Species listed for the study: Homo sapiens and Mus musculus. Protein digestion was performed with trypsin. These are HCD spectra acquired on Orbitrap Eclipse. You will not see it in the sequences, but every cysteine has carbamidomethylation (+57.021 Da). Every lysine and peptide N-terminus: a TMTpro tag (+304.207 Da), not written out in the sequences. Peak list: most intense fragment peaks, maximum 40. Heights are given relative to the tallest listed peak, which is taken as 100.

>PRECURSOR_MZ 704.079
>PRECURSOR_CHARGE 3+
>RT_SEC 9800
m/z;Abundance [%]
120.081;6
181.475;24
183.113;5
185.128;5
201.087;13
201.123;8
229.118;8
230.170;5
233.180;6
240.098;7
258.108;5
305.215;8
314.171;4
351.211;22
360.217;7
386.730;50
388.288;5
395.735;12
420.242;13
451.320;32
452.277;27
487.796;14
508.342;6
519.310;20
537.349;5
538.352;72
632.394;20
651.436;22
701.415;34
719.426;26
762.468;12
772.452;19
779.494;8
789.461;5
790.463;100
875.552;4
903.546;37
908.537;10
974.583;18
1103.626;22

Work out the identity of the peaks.
y1 +K = 451.32, y2 +S = 538.35, y3 +L = 651.44, y4 +Q = 779.49, y5 +E = 908.54, b1 +D = 420.24, b2 +V = 519.31, b3 +L = 632.39, b4 +S = 719.43, b5 +A = 790.46, b6 +L = 903.55, b7 +A = 974.58, b8 +E = 1103.63, y4-NH3 = 762.47, b4-H2O = 701.42, b5-H2O = 772.45, a6 = 875.55, internal-LS-H2O = 183.11, internal-AL = 185.13, internal-AE = 201.09, internal-LS = 201.12, internal-EV = 229.12, internal-EQ-H2O = 240.10, internal-EQ = 258.11, internal-LAE = 314.17, tag ion = 305.22

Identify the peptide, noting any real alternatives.
DVLSALAEVEQLSK
Estimated confidence: 0.99

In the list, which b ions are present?
b1, b2, b3, b4, b5, b6, b7 and b8.